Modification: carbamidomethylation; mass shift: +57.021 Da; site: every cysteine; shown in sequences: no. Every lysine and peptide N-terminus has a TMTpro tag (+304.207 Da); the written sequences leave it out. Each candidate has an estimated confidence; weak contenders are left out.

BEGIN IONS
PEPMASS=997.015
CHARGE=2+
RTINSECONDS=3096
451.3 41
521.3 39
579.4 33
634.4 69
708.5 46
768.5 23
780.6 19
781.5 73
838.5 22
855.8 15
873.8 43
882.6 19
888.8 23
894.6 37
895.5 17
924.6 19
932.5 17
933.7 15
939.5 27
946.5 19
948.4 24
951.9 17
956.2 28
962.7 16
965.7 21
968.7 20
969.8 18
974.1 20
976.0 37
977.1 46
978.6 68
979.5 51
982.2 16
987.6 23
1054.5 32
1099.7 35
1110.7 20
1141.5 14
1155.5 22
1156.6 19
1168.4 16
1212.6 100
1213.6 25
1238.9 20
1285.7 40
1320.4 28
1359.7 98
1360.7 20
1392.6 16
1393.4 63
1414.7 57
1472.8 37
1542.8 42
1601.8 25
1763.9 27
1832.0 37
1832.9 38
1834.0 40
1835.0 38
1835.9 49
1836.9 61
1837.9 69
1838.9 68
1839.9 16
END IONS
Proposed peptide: SEIFGTCGEEQK (99%)
Formula: C73[13C]14H139N17[15N]4O29S
Calculated mass: 1992.0119 Da
Matched intensity: 43%
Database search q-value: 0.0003
Organism: Homo sapiens
Precursor neutral mass: 1992.015 Da
Assigned peaks: y1 = 451.3; b2 = 521.3; y2 = 579.4; b3 = 634.4; y3 = 708.5; b4 = 781.5; b5 = 838.5; y5 = 894.6; y5 M+1 = 895.5; b6 = 939.5; y6 = 1054.5; b7 = 1099.7; y7 = 1155.5; y8 = 1212.6; y8 M+1 = 1213.6; b9 = 1285.7; y9 = 1359.7; y9 M+1 = 1360.7; b10 = 1414.7; y10 = 1472.8; b11 = 1542.8; y11 = 1601.8

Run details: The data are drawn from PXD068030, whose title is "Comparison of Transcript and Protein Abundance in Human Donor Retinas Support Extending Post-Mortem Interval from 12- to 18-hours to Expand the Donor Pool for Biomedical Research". The biological material was derived from Homo sapiens. Conditions of this sample: material: retina (macular punch inferior to fovea); mixed in multiplex: post-mortem interval 12 h and 18 h, 7 donors; fraction: high pH fraction 26% acetonitrile. The digest was prepared with trypsin. Peptides were fragmented with CID and the spectra were recorded on Orbitrap Eclipse. Fragment m/z values are accurate only to about 0.5.